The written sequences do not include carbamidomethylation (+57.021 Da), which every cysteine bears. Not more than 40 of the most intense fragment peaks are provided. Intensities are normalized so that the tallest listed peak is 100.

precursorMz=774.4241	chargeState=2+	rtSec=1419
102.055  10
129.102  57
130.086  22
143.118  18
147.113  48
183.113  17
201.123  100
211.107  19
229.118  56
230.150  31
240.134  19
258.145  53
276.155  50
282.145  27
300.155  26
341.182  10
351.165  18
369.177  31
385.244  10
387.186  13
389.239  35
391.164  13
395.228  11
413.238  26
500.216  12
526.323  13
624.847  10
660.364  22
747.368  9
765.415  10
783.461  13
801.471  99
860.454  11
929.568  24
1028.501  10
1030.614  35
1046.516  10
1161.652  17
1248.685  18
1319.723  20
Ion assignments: [(147.113, "y1 +K"), (276.155, "y2 +E"), (389.239, "y3 +I"), (801.471, "y7"), (929.568, "y8 +K"), (1030.614, "y9 +T"), (1161.652, "y10 +M"), (1248.685, "y11 +S"), (624.847, "y11++"), (1319.723, "y12 +A"), (660.364, "y12++"), (229.118, "b2 +Q(deam)V"), (300.155, "b3 +A"), (387.186, "b4 +S"), (747.368, "b7 +MTK"), (1046.516, "b10 +PTT"), (129.102, "y1-H2O"), (130.086, "y1-NH3"), (258.145, "y2-H2O"), (783.461, "y7-H2O"), (211.107, "b2-H2O"), (282.145, "b3-H2O"), (369.177, "b4-H2O"), (500.216, "b5-H2O"), (1028.501, "b10-H2O"), (102.055, "a1"), (201.123, "a2"), (765.415, "parent-H2O++"), (230.150, "TK internal"), (391.164, "ASMT internal"), (413.238, "PTTI internal"), (526.323, "PTTII internal")]
Peptide call: Q(deam)VASMTKPTTIIEK 99%
Precursor error: +3.9 ppm
Bond coverage: 10 of 13
Protein match: Fatty acid-binding protein, heart (FABP3, P05413)
Position in protein: 32-45
Precursor neutral mass: 1546.834 Da

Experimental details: Sampled organism(s): Homo sapiens. Sample details: clinical group: histologically normal; time: adult; material: heart; extract: basic reversed-phase peptide fractionation; method: basic reversed-phase fractionation, LTQ Orbitrap Velos; fraction: 02. For digestion, trypsin was used. The data were collected using HCD fragmentation.